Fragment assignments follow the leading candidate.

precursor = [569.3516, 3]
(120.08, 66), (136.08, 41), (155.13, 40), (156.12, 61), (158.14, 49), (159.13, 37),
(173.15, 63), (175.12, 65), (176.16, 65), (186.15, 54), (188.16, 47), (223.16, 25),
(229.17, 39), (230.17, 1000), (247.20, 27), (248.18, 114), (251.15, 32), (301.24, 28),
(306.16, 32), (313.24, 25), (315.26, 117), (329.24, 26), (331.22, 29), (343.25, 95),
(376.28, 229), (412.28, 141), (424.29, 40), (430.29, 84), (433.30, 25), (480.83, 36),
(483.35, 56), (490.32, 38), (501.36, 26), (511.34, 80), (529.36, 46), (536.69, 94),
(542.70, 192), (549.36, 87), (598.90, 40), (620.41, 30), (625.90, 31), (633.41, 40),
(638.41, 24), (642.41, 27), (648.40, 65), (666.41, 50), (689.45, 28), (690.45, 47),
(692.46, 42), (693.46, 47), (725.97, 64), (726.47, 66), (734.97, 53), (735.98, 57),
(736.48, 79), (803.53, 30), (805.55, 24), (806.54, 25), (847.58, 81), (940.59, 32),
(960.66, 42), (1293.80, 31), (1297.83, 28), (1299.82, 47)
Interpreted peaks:
m/z 376.28: y1
m/z 847.58: y3
m/z 424.29: y3²⁺
m/z 960.66: y4
m/z 480.83: y4²⁺
m/z 549.36: y5²⁺
m/z 598.90: y6²⁺
m/z 343.25: b1
m/z 633.41: y7-H3PO4²⁺
m/z 412.28: b2-H3PO4
m/z 511.34: b3-H3PO4
m/z 648.40: b4-H3PO4
m/z 315.26: a1
m/z 536.69: p-H3PO4³⁺
m/z 230.17: cleaved tag
Best match: (+229.16)-LS(+79.97)VHINK(+229.16)K(+229.16)
P(correct): 99%
Formula: C66[13C]12H136N16[15N]3O20P
Monoisotopic mass: 1705.0260 Da
Error: +4.1 ppm
Share of listed intensity explained: 49%
Backbone bonds with an ion: 6 of 7
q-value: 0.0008
Precursor neutral mass: 1705.033 Da
Order not fixed by the main ion series: N6-K7

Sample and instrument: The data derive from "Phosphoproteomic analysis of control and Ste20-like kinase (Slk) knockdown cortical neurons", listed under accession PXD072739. This one is from Mus musculus. Recorded for this sample: material: cultured cortical neurons; time: 14-15 days in vitro; medium: Basal Medium Eagle with B-27, FBS, glucose, L-glutamine; extract: phosphopeptide enrichment; mixed conditions: control vector (channels 126-128C) and Slk knockdown shRNA (channels 129N-131). The peptides result from digestion with trypsin. For these measurements the instrument was Q Exactive and fragmentation was done by HCD.